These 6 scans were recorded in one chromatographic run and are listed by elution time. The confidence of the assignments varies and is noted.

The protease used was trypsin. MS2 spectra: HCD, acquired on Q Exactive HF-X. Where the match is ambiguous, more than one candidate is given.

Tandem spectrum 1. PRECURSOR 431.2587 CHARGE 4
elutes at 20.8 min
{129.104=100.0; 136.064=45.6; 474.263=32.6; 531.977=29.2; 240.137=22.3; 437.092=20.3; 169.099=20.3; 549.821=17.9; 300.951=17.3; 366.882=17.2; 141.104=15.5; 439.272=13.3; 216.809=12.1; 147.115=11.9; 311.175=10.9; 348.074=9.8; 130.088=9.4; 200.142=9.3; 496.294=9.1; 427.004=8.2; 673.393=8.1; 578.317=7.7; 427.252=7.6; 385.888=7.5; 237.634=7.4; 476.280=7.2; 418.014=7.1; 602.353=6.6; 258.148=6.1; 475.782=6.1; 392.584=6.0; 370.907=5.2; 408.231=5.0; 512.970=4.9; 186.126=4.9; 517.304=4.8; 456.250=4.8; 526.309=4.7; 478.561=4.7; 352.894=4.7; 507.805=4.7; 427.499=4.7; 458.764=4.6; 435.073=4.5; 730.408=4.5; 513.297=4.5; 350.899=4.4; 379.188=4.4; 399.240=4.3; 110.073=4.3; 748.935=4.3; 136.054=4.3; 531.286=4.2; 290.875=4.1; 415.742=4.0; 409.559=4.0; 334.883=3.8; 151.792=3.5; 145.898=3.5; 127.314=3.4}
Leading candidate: K[Carbamidomethyl]PAAAKPAASVAKPTEK
Est. probability: 0.30
Other candidates: [Carbamidomethyl]-KPAAAKPAASVAKPTEK, 0.25; KPAAAK[Carbamidomethyl]PAASVAKPTEK, 0.15
The doubt is over which residue is modified.
Interpreted peaks (first sequence): 129.104 y1-H2O, 130.088 y1-NH3, 147.115 y1, 169.099 b3-NH3++, 237.634 y4++, 240.137 b5-NH3++, 258.148 y2-H2O, 311.175 PAAA internal, 366.882 y11+++, 408.231 b4-NH3, 427.004 precursor-NH3++++, 427.252 precursor-NH3++++ 13C, 427.499 precursor-NH3++++ 13C2, 439.272 PAAAK internal, 456.250 y4-H2O, 474.263 y4, 475.782 b10++, 476.280 b10++ 13C, 496.294 b5, 512.970 y16+++, 549.821 y11++, 602.353 y5, 673.393 y6

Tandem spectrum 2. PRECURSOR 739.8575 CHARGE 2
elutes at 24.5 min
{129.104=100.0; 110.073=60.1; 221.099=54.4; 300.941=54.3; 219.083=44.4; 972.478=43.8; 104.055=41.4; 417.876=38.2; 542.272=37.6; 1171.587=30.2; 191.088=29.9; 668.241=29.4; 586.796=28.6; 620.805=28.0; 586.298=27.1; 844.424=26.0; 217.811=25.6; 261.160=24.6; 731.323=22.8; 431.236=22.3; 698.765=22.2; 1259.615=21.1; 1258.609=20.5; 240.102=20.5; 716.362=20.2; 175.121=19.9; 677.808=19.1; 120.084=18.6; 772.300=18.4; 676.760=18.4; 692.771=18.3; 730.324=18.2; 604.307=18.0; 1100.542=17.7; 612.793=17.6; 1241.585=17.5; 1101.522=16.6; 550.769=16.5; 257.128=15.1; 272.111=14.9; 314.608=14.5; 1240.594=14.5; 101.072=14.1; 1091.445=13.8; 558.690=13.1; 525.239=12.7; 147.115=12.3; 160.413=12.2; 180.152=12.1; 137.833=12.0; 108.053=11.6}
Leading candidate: KAGTTQEQQQASMA
Est. probability: 0.90
Other candidates: none
Molecular formula: C58H99N19O24S; Calculated mass: 1477.6831 Da; Cleavages seen: 6 of 13; Peptide ends: one end was not made by the enzyme; Order not fixed by the main ion series: K1-E7, M13-A14
Interpreted peaks: 101.072 imm(Q), 104.055 imm(M), 221.099 y2, 542.272 b10-NH3++, 550.769 b10++, 586.298 b11++, 586.796 b11++ 13C, 620.805 b12-H2O++, 716.362 b7, 731.323 precursor-NH3++, 844.424 b8, 972.478 b9, 1100.542 b10, 1171.587 b11, 1240.594 b12-H2O, 1241.585 b12-NH3, 1258.609 b12, 1259.615 b12 13C

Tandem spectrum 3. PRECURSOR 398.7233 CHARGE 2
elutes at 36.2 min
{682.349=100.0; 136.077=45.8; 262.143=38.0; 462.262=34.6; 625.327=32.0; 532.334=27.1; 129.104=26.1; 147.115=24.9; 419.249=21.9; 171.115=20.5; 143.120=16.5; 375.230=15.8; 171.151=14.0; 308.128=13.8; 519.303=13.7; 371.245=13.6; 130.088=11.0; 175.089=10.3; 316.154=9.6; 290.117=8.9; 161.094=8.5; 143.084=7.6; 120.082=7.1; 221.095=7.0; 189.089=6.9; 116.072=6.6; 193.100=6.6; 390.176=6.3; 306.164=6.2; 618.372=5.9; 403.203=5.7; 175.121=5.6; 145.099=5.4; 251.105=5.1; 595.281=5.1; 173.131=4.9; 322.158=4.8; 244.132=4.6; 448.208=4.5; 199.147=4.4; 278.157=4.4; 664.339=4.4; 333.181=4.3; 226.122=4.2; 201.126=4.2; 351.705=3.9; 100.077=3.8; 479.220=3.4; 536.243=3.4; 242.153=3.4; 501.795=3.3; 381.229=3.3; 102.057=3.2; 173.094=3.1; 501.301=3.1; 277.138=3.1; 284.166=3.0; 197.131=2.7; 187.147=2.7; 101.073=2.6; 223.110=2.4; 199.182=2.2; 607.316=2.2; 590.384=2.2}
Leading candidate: LGYSLDK at M+1
Est. probability: 0.99
Other candidates: none
Molecular formula: C36H58N8O12; Calculated mass: 794.4174 Da; Cleavages seen: 6 of 6; Order not fixed by the main ion series: none
Interpreted peaks: 129.104 y1-H2O, 130.088 y1-NH3, 136.077 imm(Y), 143.120 a2, 147.115 y1, 171.115 b2, 173.131 SL-CO internal, 193.100 GY-CO internal, 201.126 SL internal, 221.095 GY internal, 223.110 YS-CO internal, 244.132 y2-H2O, 251.105 YS internal, 262.143 y2, 290.117 GYS-H2O internal, 308.128 GYS internal, 316.154 SLD internal, 375.230 y3, 403.203 b4-H2O, 462.262 y4, 479.220 YSLD internal, 607.316 y5-H2O, 625.327 y5, 664.339 y6-H2O, 682.349 y6

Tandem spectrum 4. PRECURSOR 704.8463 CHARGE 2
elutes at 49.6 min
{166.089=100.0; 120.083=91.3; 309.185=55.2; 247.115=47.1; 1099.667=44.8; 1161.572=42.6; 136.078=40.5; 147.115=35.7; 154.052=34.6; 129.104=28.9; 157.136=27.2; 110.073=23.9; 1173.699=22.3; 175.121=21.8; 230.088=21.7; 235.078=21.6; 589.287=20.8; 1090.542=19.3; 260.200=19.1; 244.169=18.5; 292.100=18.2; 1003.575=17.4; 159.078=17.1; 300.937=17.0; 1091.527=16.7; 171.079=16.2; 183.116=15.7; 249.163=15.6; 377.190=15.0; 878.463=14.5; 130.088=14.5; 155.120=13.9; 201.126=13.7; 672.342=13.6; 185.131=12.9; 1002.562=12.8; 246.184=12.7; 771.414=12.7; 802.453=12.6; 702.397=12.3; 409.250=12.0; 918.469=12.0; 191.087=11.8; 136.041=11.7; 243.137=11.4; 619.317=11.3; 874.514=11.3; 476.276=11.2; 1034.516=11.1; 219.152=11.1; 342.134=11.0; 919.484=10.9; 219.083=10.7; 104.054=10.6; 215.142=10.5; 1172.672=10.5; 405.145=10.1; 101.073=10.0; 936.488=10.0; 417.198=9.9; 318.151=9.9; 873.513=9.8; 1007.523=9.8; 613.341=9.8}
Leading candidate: VM[Oxidation]AGDFSAGFYVK at M+1
Est. probability: 0.99
Other candidates: none
Molecular formula: C65H94N14O19S; Calculated mass: 1406.6540 Da; Cleavages seen: 7 of 12; Order not fixed by the main ion series: V1-M2, G4-F6, S7-A8, G9-F10
Interpreted peaks: 104.054 imm(M), 120.083 imm(F), 129.104 y1-H2O, 130.088 y1-NH3, 136.078 imm(Y), 147.115 y1, 183.116 b2-CH4SO, 246.184 y2, 247.115 b2, 318.151 b3, 409.250 y3, 613.341 y5, 672.342 precursor-CH4SO++, 771.414 y7, 1090.542 y10, 1161.572 y11

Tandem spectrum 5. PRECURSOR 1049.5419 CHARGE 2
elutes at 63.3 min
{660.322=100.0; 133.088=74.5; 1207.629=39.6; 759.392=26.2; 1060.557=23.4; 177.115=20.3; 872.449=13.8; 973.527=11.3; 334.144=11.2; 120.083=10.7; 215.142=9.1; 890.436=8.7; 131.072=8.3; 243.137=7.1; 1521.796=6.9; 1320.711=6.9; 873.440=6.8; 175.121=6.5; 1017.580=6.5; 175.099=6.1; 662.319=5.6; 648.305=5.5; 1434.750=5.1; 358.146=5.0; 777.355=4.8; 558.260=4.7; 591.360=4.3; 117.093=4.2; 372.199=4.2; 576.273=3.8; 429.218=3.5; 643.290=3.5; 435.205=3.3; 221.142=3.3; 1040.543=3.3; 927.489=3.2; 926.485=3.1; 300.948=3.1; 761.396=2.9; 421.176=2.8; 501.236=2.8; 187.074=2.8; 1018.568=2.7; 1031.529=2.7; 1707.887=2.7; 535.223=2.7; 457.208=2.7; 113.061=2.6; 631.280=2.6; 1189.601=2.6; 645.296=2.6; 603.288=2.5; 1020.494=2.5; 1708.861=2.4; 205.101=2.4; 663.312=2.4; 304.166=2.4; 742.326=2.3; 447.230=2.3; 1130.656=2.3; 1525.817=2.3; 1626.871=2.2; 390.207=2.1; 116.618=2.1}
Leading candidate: EIFGESNIFSTIVPQMER at M+1
Est. probability: 0.99
Other candidates: none
Molecular formula: C93H145N23O30S; Calculated mass: 2096.0248 Da; Cleavages seen: 14 of 17; Protein: Replication-associated protein (C122C_0155, A0ABM9V4Y4); Order not fixed by the main ion series: E1-I2, T11-I12, P14-Q15
Interpreted peaks: 120.083 imm(F), 175.121 y1, 187.074 GE internal, 205.101 FG internal, 215.142 a2, 243.137 b2, 304.166 y2, 334.144 FGE internal, 372.199 b3-H2O, 390.207 b3, 421.176 FGES internal, 429.218 b4-H2O, 435.205 y3, 447.230 b4, 558.260 b5-H2O, 576.273 b5, 643.290 y5-NH3, 645.296 b6-H2O, 660.322 y5, 663.312 b6, 759.392 y6, 761.396 y13++, 777.355 b7, 890.436 b8, 973.527 y8, 1060.557 y9, 1207.629 y10, 1320.711 y11, 1434.750 y12, 1521.796 y13

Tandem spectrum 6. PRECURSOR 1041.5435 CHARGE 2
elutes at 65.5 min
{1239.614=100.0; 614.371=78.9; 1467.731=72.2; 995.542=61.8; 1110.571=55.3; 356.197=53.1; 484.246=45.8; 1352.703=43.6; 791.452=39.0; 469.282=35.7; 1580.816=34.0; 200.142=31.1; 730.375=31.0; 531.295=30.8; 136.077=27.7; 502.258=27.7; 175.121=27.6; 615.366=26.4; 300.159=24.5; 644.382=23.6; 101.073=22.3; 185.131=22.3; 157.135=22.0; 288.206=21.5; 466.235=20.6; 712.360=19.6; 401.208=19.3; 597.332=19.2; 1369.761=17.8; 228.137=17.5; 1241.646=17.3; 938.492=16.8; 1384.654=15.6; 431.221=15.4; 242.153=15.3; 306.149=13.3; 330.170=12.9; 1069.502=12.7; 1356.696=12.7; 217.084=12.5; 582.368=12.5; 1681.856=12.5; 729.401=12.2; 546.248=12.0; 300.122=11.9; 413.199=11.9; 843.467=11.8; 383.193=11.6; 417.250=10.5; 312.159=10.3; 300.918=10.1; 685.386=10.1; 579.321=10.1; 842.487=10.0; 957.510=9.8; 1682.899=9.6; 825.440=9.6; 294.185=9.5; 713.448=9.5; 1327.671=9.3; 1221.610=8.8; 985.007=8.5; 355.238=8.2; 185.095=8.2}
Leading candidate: ALDTTLDIEDGFFLNELR
Est. probability: 0.99
Other candidates: none
Molecular formula: C93H144N22O32; Calculated mass: 2081.0317 Da; Cleavages seen: 15 of 17; Peptide ends: one end was not made by the enzyme; Order not fixed by the main ion series: A1-L2, G11-F12
Interpreted peaks: 157.135 a2, 175.121 y1, 185.131 b2, 200.142 LN-CO internal, 217.084 DT internal, 228.137 LN internal, 288.206 y2, 300.159 b3, 312.159 LDT-H2O internal, 330.170 LDT internal, 383.193 b4-H2O, 401.208 b4, 417.250 y3, 431.221 LDTT internal, 484.246 b5-H2O, 502.258 b5, 531.295 y4, 597.332 b6-H2O, 644.382 y5, 712.360 b7-H2O, 730.375 b7, 791.452 y6, 825.440 b8-H2O, 995.542 y8, 1110.571 y9, 1221.610 y10-H2O, 1239.614 y10, 1352.703 y11, 1467.731 y12, 1580.816 y13, 1681.856 y14